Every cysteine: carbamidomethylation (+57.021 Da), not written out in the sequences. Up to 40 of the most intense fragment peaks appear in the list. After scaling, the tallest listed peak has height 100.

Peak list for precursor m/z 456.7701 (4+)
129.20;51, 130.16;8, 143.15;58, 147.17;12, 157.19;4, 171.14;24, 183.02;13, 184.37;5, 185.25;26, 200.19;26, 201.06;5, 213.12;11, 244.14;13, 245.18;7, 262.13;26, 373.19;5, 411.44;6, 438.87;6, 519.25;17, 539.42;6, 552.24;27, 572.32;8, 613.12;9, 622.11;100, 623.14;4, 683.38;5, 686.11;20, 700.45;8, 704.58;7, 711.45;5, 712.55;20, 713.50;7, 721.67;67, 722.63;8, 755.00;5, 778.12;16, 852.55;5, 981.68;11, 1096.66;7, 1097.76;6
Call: AVVLAKPGRIDLSLEDK
Reliability: 0.99
Formula: C81H142N22O25; Mass error: -0.2 ppm; Backbone bonds with an ion: 8 of 16; Measured neutral mass: 1823.051 Da; Stretches of unproven order: A1-V2, P7-D11, L12-E15
Peaks accounted for: 129.20 is y1-H2O; 143.15 is a2; 147.17 is y1; 171.14 is b2; 244.14 is y2-H2O; 262.13 is y2; 373.19 is y3-H2O; 519.25 is y14+++; 552.24 is y15+++ or b11-H2O++; 613.12 is y11-H2O++; 622.11 is y11++; 686.11 is y12++; 704.58 is y6; 712.55 is y13-H2O++; 721.67 is y13++; 778.12 is y14++

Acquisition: The sample was obtained from Methylorubrum extorquens PA1. Experimental condition: strain: PA1; material: bacterial cells. The peptides come from proteins digested with trypsin. The fragmentation method was HCD, and the measurements were made on Orbitrap Fusion. Fragments were measured at unit resolution, so match them within 0.5 m/z.